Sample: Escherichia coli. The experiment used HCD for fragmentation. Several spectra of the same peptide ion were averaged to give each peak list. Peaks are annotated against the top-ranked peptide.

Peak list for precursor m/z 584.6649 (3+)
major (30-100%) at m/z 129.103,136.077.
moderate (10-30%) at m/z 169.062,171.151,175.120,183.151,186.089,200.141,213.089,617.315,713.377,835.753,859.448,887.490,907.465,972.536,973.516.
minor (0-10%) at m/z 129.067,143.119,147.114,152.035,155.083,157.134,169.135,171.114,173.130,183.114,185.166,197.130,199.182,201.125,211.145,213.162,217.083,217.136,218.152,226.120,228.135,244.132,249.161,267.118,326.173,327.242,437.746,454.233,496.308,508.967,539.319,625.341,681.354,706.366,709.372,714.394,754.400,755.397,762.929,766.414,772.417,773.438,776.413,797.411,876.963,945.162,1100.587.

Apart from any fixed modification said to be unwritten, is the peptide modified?
No, none to report.

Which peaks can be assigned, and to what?
ion	m/z
y1	175.120
b2-NH3	211.145
b3	327.242
y4	496.308
b5	539.319
y5	625.341
y12++	713.377
y6-H2O	754.400
y6-NH3	755.397
y13++	762.929
y6	772.417
y7	859.448
y8	972.536
y9	1100.587

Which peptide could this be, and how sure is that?
* KVVPDLQLSFEHIAR | 0.99